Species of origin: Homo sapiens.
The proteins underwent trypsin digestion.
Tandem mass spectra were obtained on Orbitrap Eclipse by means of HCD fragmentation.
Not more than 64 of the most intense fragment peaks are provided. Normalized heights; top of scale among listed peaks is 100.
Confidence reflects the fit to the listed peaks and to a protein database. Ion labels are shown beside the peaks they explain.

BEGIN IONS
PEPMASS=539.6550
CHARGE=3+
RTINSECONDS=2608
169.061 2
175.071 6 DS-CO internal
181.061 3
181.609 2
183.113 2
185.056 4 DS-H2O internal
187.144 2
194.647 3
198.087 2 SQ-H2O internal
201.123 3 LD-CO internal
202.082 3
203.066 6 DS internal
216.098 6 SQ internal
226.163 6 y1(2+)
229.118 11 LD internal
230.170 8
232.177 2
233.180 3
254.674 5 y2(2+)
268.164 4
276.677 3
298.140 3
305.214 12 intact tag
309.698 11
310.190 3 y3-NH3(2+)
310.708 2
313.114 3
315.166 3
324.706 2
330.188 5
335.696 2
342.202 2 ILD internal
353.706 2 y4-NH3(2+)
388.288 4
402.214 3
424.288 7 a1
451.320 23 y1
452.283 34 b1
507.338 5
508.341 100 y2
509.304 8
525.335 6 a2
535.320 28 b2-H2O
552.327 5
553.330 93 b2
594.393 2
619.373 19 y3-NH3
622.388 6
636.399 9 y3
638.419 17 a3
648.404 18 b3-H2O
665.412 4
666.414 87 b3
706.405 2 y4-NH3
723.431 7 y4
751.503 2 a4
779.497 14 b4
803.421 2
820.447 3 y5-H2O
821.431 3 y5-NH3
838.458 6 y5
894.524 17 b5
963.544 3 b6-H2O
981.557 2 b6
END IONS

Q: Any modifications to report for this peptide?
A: Yes, the peptide has a TMTpro tag on the N-terminus and a TMTpro tag on K9.

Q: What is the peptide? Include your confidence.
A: (tmtpro)-FTILDSQGK(tmtpro)
Estimated probability: 99%

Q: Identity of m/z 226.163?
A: The peak at m/z 226.163 comes from y1(2+), that is, the last residue (K), charge 2+.

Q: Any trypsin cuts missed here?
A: None.

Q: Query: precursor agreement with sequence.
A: The error is +0.1 ppm, given a calculated m/z of 539.6550.